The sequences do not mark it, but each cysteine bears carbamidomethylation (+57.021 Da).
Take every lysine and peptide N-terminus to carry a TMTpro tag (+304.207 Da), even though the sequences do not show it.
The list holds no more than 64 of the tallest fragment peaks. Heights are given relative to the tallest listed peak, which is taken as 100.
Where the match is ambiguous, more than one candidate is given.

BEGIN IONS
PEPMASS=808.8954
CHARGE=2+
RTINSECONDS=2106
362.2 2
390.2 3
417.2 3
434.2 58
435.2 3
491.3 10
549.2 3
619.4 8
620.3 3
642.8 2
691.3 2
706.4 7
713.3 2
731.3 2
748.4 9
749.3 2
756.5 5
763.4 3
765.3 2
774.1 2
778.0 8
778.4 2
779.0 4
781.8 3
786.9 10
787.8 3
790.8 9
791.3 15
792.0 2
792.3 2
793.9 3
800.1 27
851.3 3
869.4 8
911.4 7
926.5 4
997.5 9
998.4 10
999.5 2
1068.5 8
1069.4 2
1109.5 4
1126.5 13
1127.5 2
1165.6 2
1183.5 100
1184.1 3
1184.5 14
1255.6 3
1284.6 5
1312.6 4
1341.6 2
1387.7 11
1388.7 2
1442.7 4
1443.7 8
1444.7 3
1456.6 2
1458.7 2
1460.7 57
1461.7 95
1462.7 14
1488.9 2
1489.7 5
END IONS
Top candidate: GEQSYGAADTGTR (confidence 0.99)
Precursor error: -0.0 ppm | Matched intensity: 51% | Cleavages seen: 12 of 12 | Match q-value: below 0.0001 | Species: Streptomyces formicae | Observed mass: 1615.776 Da | Order taken from the database: none
Fragment annotation:
| m/z | ion |
|---|---|
| 362.2 | b1 |
| 417.2 | y4-NH3 |
| 434.2 | y4 |
| 435.2 | y4 isotope |
| 491.3 | b2 |
| 549.2 | y5 |
| 619.4 | b3 |
| 691.3 | y7 |
| 706.4 | b4 |
| 731.3 | y8-NH3 |
| 748.4 | y8 |
| 749.3 | y8 isotope |
| 800.1 | precursor-H2O++ |
| 851.3 | b5-H2O |
| 869.4 | b5 |
| 911.4 | y9 |
| 926.5 | b6 |
| 997.5 | b7 |
| 998.4 | y10 |
| 999.5 | y10 isotope |
| 1068.5 | b8 |
| 1069.4 | b8 isotope |
| 1109.5 | y11-NH3 |
| 1126.5 | y11 |
| 1127.5 | y11 isotope |
| 1165.6 | b9-H2O |
| 1183.5 | b9 |
| 1255.6 | y12 |
| 1284.6 | b10 |
| 1341.6 | b11 |
| 1442.7 | b12 |

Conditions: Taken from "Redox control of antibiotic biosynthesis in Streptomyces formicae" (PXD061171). Organism: Streptomyces formicae. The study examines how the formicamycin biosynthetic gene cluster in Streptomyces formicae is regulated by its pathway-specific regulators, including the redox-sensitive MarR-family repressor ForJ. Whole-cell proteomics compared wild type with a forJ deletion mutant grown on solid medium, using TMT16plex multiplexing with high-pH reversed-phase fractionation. Experimental condition: material: whole-cell biomass; medium: SFM agar; time: 5 days growth. The proteins were cleaved with trypsin. Recorded with CID fragmentation (instrument: Orbitrap Eclipse). MS2 resolution: low (0.5 m/z tolerance).